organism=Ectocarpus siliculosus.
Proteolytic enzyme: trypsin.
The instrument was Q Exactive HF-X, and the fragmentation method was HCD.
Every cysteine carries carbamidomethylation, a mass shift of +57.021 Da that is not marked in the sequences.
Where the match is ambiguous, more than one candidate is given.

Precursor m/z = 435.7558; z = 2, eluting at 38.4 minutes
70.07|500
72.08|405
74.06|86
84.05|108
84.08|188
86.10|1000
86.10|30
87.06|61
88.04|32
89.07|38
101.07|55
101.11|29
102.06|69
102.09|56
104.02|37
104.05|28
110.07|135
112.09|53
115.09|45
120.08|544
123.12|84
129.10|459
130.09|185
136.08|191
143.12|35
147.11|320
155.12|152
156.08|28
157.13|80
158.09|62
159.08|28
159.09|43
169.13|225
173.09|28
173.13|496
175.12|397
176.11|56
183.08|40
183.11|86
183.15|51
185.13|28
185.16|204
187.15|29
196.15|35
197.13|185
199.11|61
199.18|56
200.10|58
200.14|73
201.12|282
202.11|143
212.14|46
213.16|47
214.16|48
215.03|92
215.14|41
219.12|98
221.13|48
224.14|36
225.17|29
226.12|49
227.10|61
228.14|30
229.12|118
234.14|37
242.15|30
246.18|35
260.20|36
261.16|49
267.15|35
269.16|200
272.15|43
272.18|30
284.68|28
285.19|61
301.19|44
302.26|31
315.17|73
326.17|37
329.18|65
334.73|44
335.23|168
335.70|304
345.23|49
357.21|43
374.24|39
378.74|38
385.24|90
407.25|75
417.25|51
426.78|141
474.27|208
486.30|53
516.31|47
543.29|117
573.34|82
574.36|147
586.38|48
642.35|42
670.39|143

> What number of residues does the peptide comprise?
It contains 8 residues.

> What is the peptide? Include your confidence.
1. SIPVEVAR, 0.98

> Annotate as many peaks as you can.
imm P at 70.07 | imm V at 72.08 | imm E-H2O at 84.05 | imm L/I at 86.10 | imm E at 102.06 | imm R-NH3 at 112.09 | y1-NH3+ at 158.09 | a2+ at 173.13 | y1+ at 175.12 | b2-H2O+ at 183.11 | b2+ at 201.12 | PVE internal at 326.17 | y6++ at 335.70 | y3+ at 345.23 | y4+ at 474.27 | y5+ at 573.34 | y6+ at 670.39